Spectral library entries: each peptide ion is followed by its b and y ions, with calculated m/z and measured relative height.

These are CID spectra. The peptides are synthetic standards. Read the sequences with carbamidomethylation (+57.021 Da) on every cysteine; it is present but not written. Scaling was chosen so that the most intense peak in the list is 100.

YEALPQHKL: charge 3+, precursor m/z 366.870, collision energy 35
-----
{403.748, 100} = y7++
{311.687, 31} = y5++
{293.113, 28} = b2
{468.269, 28} = y8++
{622.367, 11} = y5
{397.256, 4} = y3
{477.234, 3} = b4
{260.197, 1} = y2
{484.253, 1} = b8++
-----

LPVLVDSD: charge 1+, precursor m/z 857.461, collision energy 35
-----
{637.392, 100} = b6
{522.365, 73} = b5
{423.297, 35} = b4
{310.213, 34} = b3
{724.424, 33} = b7
{548.256, 24} = y5
{744.377, 17} = y7
{647.325, 5} = y6
{336.104, 4} = y3
{435.172, 2} = y4
-----

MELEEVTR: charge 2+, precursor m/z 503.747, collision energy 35
-----
{746.404, 100} = y6
{261.090, 42} = b2
{633.320, 32} = y5
{374.174, 18} = b3
{875.447, 14} = y7
{375.235, 11} = y3
{276.167, 7} = y2
{731.328, 4} = b6
{175.119, 3} = y1
{632.260, 3} = b5
{832.376, 2} = b7
-----

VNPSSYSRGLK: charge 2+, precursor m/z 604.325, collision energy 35
-----
{497.769, 100} = y9++
{994.532, 16} = y9
{554.791, 12} = y10++
{560.352, 7} = y5
{810.447, 4} = y7
{214.119, 3} = b2
{897.479, 3} = y8
{1061.537, 3} = b10
{723.415, 2} = y6
-----

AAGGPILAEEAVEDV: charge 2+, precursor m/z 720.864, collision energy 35
-----
{1079.573, 100} = b12
{580.345, 64} = b7
{651.382, 55} = b8
{1208.616, 55} = b13
{861.384, 51} = y8
{661.304, 43} = y6
{790.346, 43} = y7
{780.425, 38} = b9
{980.505, 34} = b11
{1323.643, 30} = b14
{532.261, 28} = y5
{974.468, 28} = y9
{362.156, 26} = y3
{909.468, 26} = b10
{467.261, 23} = b6
{461.224, 15} = y4
{233.113, 11} = y2
{257.124, 2} = b4
{1241.626, 2} = y12
-----

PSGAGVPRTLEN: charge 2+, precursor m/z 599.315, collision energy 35
-----
{729.389, 100} = y6
{469.241, 39} = b6
{533.288, 39} = b11++
{885.479, 23} = y8
{1013.537, 15} = y10
{1100.569, 10} = y11
{550.788, 9} = y11++
{313.151, 8} = b4
{370.172, 7} = b5
{566.293, 7} = b7
{828.457, 7} = y7
{936.526, 5} = b10
{242.114, 4} = b3
{1065.569, 4} = b11
{956.516, 3} = y9
{507.272, 2} = y10++
{185.092, 1} = b2
-----

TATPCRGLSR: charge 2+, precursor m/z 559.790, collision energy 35
-----
{423.224, 100} = y7++
{473.748, 77} = y8++
{432.257, 75} = y4
{944.462, 75} = b9
{509.267, 48} = y9++
{175.119, 31} = y1
{857.430, 29} = b8
{274.140, 25} = b3
{173.092, 23} = b2
{687.324, 23} = b6
{374.698, 21} = y6++
{262.151, 17} = y2
{375.235, 17} = y3
{845.441, 17} = y7
{429.219, 15} = b8++
{472.735, 15} = b9++
{531.223, 15} = b5
{372.677, 12} = b7++
{744.346, 12} = b7
{588.358, 8} = y5
{748.388, 6} = y6
{946.489, 6} = y8
{294.682, 4} = y5++
-----